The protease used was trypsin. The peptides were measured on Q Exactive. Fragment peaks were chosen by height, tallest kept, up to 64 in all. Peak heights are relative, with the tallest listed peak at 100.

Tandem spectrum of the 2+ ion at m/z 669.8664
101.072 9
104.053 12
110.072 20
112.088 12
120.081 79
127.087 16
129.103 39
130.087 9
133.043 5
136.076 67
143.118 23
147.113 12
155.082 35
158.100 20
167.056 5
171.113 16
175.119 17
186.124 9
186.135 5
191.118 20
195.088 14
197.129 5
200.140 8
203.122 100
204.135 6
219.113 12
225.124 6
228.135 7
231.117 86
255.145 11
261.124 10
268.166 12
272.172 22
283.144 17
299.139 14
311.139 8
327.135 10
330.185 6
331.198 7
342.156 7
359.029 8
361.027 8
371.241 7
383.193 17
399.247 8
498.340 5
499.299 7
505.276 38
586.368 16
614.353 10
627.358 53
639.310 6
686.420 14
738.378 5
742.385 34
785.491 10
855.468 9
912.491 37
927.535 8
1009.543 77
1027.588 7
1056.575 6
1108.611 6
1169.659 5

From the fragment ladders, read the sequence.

Converting the precursor at m/z 669.8664 (2+) to neutral mass gives 1337.718 Da.

The y series goes from the C-terminus, and its starting value is water plus a proton (19.018):
y1 175.119: +156.101 = R
y2 272.172: +97.053 = P
y3 371.241: +99.069 = V
y4 499.299: +128.058 = Q
y? 627.358: +128.059 = a gap, perhaps Q, or A + G
y? 742.385: +115.027 = D
y? 855.468: +113.083 = L/I
y? 912.491: +57.023 = G
y? 1009.543: +97.052 = P
y? 1108.611: +99.068 = V
What remains between the final y ion and the whole peptide (MH+)? 230.11 = a gap, perhaps M + V

b series read N-terminus first; origin at a proton (1.007):
b2 231.117: +230.110 = a gap, perhaps E + T, or M + V
b3 330.185: +99.068 = V

What the steps support is [230.110 Da]VPGLD[128.059 Da]QVPR; they leave the rest open. Mass does not tell L from I, so L stands for either.

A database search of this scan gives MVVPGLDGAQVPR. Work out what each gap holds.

230.110 Da is MV, whose residues add up to 230.109.
128.059 Da is GA, whose residues add up to 128.059.
Whole peptide: calculated 1337.713 Da, measured 1337.718.

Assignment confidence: 0.99
Labelled peaks:
175.12	y1
272.17	y2
371.24	y3
499.30	y4
627.36	y6
742.39	y7
855.47	y8
912.49	y9
1009.54	y10
505.28	y10^2+
1108.61	y11
231.12	b2
330.19	b3
255.15	y2-17
203.12	a2
127.09	internal PG-28
143.12	internal GL-28
155.08	internal PG
171.11	internal GL
197.13	internal VP
200.14	internal QV-28
228.14	internal QV
268.17	internal PGL
383.19	internal PGLD
101.07	immonium Q
104.05	immonium M
112.09	immonium R-17
Looks chimeric with: FYNQVSTPLLR [z=2] - b2 311.14, y4 498.34, y6 686.42, y7 785.49, y9 1027.59